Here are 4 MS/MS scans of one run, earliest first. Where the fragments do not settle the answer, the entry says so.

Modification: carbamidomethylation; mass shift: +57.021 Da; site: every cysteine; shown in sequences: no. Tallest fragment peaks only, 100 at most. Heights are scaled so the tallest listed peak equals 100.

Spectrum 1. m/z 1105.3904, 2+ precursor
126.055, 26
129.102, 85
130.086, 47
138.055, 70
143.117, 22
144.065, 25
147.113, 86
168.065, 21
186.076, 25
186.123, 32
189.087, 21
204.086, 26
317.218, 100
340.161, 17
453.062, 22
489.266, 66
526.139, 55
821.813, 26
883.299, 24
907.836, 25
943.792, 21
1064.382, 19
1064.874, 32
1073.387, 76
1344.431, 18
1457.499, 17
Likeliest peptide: DTDGDGKGDACDDDM[+15.9949]DGDGIK, carrying a sodium ion in place of a proton (+21.982 Da) at an undetermined site [0.40]
Precursor neutral mass: 2208.766 Da
Peaks accounted for: 129.102 = y1-18, 130.086 = y1-17, 147.113 = y1, 317.218 = y3, 489.266 = y5, 526.139 = b5, 883.299 = b9, 1073.387 = precursor-64^2, 1344.431 = b13

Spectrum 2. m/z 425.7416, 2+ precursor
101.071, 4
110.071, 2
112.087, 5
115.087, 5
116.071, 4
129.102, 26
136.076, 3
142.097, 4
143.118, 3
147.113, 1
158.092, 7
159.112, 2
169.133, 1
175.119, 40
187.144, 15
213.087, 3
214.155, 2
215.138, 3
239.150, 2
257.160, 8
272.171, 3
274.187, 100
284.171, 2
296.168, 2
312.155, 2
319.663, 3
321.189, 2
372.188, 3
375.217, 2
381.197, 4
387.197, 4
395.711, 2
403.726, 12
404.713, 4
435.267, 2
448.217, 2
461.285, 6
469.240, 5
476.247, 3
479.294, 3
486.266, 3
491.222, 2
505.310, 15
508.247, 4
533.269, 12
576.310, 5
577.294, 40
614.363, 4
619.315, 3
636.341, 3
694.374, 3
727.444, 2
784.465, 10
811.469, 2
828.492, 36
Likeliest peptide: TIKPDVR and a sodium ion in place of a proton (+21.982 Da), position not fixed by the fragments [0.90]
Taxon: Equus caballus | Precursor neutral mass: 849.469 Da
Peaks accounted for: 112.087 = imm(R-17), 158.092 = y1-17, 175.119 = y1, 187.144 = a2, 215.138 = b2, 257.160 = y2-17, 274.187 = y2, 375.217 = y6^2, 476.247 = int IKPD[+21.9819], 491.222 = y4-17, 508.247 = y4, 577.294 = b5, 619.315 = y5-17, 636.341 = y5

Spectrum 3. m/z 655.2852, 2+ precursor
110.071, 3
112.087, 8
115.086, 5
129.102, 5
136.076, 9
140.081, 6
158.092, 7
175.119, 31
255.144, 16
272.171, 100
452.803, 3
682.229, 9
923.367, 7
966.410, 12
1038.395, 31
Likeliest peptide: DTEQADQIDPR, carrying a sodium ion in place of a proton (+21.982 Da) at an undetermined site [0.40]
Precursor neutral mass: 1308.556 Da
Peaks accounted for: 112.087 = imm(R-17), 158.092 = y1-17, 175.119 = y1, 255.144 = y2-17, 272.171 = y2, 682.229 = b6, 923.367 = b8, 1038.395 = b9

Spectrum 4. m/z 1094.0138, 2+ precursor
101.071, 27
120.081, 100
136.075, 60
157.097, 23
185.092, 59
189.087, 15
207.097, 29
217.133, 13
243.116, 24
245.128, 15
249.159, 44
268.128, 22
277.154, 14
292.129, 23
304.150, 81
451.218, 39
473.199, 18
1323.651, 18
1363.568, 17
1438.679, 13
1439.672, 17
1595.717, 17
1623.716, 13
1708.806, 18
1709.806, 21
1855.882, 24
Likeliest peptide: IYQGSEADSVFSGFLIFPST plus a sodium ion in place of a proton (+21.982 Da), site not determined [0.40]
Precursor neutral mass: 2186.013 Da
Peaks accounted for: 101.071 = imm(Q), 120.081 = imm(F), 136.075 = imm(Y), 157.097 = int PS-28, 185.092 = int PS, 189.087 = y2-18, 207.097 = y2, 217.133 = int FP-28, 245.128 = int FP, 249.159 = a2, 277.154 = b2, 292.129 = int YQ, 304.150 = y3, 451.218 = y4, 1363.568 = b13, 1438.679 = y13, 1439.672 = y13 iso1, 1623.716 = b15

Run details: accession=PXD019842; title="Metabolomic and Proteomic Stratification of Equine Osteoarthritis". The analysed material came from Equus caballus. Synovial fluid treated with hyaluronidase and filtered; native or ProteoMiner-depleted; trypsin (plus Lys-C for depleted) digestion; nanoLC Q Exactive, 60, 90 or 120 min gradients. Experimental condition: material: synovial fluid; extract: ProteoMiner depleted. Digested with trypsin. The instrument was Q Exactive.